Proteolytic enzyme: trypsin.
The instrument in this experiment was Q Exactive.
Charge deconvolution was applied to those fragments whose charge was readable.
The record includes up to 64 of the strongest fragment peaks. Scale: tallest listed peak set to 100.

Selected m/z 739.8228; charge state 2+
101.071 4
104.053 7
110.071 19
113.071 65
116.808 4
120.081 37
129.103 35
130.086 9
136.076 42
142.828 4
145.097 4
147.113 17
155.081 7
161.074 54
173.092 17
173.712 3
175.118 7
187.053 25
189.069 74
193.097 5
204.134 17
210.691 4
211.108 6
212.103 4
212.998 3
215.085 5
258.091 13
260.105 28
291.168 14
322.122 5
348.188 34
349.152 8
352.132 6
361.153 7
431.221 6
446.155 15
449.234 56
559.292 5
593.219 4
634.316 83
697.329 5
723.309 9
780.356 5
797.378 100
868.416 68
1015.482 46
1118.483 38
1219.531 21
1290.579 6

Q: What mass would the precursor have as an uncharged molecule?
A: Evaluating 2 × (m/z − 1.00728) gives 1477.631 Da.

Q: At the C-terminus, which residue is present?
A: K, that is, lysine.

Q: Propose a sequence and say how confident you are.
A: GMATCFAYGQTGSGK - confident, 99%

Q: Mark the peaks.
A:
y(8) 797.378
y(7) 634.316
b(2) 189.069
y(9) 868.416
y(5) 449.234
a(2) 161.074
y(10) 1015.482
Y immonium 136.076
y(11) 1118.483
F immonium 120.081
y(1)-H2O 129.103
y(4) 348.188
b(3) 260.105
y(12) 1219.531
AT internal 173.092
y(1) 147.113
y(2) 204.134
b(5)-H2O 446.155
y(3) 291.168
y(1)-NH3 130.086
YGQ internal 349.152
b(4) 361.153
M immonium 104.053
AT-H2O internal 155.081
TCF internal 352.132
y(13) 1290.579
y(5)-H2O 431.221
y(8)-NH3 780.356
CFA internal 322.122
b(6)-H2O 593.219
Q immonium 101.071
AT-CO internal 145.097